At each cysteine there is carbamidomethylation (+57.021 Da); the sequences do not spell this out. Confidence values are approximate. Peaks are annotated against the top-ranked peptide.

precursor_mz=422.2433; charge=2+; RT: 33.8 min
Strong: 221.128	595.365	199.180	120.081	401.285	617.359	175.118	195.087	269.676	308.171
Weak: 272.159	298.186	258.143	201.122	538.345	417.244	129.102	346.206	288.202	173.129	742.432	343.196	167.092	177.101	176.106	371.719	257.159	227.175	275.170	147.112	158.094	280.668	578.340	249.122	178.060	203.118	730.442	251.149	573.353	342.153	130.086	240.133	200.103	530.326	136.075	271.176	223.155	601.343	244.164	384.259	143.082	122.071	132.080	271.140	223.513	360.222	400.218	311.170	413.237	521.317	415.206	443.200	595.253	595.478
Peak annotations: 221.128: a2, 595.365: y5, 120.081: imm. F, 401.285: y3, 175.118: y1, 195.087: internal GH, 269.676: y4^2+, 308.171: internal GHL, 298.186: y5^2+, 538.345: y4, 288.202: y2, 742.432: y6, 167.092: internal GH-CO, 371.719: y6^2+, 158.094: y1-NH3, 578.340: y5-NH3, 249.122: b2, 251.149: internal HL, 342.153: internal FGH, 271.176: y2-NH3, 223.155: internal HL-CO, 384.259: y3-NH3, 413.237: prec-H2O^2+, 521.317: y4-NH3, 415.206: a4, 443.200: b4
Peptide: TFGHLLR
Posterior probability: 0.99
Chemical formula: C39H62N12O9; Theoretical neutral mass: 842.4763 Da; Precursor error: -5.0 ppm; Bond coverage: 6 of 6; Protein match: 26S proteasome non-ATPase regulatory subunit 2 (Psmd2, Q8VDM4); Location: 674-680; Precursor neutral mass: 842.472 Da
Probably mixed in: LISLAAQK (2+, m/z 422.27): 147.112: y1, 227.175: b2, 275.170: y2, 346.206: y3, 417.244: y4, 530.326: y5, 617.359: y6, 730.442: y7

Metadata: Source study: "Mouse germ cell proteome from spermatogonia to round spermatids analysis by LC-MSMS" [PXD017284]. The sample was prepared from Mus musculus. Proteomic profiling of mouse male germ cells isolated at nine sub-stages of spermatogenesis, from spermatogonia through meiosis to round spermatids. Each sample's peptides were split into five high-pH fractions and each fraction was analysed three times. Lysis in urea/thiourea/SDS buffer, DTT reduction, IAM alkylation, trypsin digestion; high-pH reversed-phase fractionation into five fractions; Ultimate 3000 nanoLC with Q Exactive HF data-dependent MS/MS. Experimental condition: material: male germ cells; fraction: fraction 5. Cleaved with trypsin. Spectra were acquired by HCD fragmentation; the instrument was Q Exactive HF.